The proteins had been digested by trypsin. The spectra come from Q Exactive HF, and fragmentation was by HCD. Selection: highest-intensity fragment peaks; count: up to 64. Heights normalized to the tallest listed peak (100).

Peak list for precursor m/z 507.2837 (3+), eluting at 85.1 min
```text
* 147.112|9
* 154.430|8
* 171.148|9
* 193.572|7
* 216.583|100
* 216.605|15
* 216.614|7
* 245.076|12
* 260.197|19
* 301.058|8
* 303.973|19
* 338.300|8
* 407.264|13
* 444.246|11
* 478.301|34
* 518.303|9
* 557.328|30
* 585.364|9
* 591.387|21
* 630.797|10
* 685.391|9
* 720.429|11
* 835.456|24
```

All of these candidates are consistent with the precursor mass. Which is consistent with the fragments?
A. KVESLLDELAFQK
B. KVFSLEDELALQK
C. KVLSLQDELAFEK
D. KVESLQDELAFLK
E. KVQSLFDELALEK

Answer D: KVESLQDELAFLK.

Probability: 99%
Peak annotations: y1 at 147.112 | y2 at 260.197 | y3 at 407.264 | y4 at 478.301 | y5 at 591.387 | y6 at 720.429 | y7 at 835.456 | b4 at 444.246 | b5 at 557.328 | b6 at 685.391 | internal DE at 245.076